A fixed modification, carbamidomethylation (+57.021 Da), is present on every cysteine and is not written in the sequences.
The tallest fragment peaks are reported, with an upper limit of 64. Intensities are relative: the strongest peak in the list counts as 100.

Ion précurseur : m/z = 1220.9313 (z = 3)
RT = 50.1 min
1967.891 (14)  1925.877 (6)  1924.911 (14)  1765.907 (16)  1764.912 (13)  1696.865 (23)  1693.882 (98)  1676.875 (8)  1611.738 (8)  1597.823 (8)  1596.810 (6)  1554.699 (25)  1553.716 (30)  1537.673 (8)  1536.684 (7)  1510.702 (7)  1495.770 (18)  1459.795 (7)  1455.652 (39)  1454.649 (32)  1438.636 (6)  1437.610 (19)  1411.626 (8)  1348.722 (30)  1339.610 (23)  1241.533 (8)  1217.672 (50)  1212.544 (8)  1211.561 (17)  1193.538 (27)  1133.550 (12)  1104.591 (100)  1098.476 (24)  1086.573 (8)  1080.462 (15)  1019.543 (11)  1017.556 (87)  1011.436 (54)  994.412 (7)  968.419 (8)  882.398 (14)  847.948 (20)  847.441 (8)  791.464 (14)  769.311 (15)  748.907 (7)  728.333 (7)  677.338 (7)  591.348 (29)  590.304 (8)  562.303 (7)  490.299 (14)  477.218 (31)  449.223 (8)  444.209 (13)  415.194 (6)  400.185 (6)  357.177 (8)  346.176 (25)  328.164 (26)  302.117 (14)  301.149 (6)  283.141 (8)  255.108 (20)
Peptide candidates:
  [Carbamyl]-GISEDSHLESLQDVGQSAAPTFMISPETVTGTGKK: very strong, 99%
Mods: carbamylation on the N-terminus
Calculated mass: 3659.7625 Da
Error: +2.6 ppm
Matched intensity: 79%
Bonds covered: 20 of 34
Protein: Microtubule-associated protein 4 (MAP4, P27816)
Location: 600-634
Precursor neutral mass: 3659.772 Da
Fragment ions:
b3-H2O+: 283.141
b3+: 301.149
PTF-H2O internal: 328.164
PTF internal: 346.176
LQD internal: 357.177
QDVG internal: 400.185
SLQD internal: 444.209
PTFM internal: 477.218
y5+: 490.299
PTFMI internal: 590.304
y6+: 591.348
b7+: 769.311
y8+: 791.464
y16++: 847.441
b8+: 882.398
b9+: 1011.436
y10+: 1017.556
b10-H2O+: 1080.462
y11-H2O+: 1086.573
b10+: 1098.476
y11+: 1104.591
b11-H2O+: 1193.538
b11+: 1211.561
y12+: 1217.672
b12+: 1339.610
y13+: 1348.722
b13-NH3+: 1437.610
b13+: 1454.649
b13+ isotope: 1455.652
y14+: 1495.770
b14-NH3+: 1536.684
b14+: 1553.716
y15+: 1596.810
y15+ isotope: 1597.823
y16-NH3+: 1676.875
y16+: 1693.882
y17+: 1764.912
y17+ isotope: 1765.907
b19+: 1967.891

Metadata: Taxon: Homo sapiens. Experimental condition: material: lung tissue; clinical group: lung squamous cell carcinoma tumor; method: label-free LC-MS/MS, Q Exactive, basic reversed-phase fractionation; fraction: bRPLC fraction 02. Proteins were digested with trypsin. Fragmentation = HCD.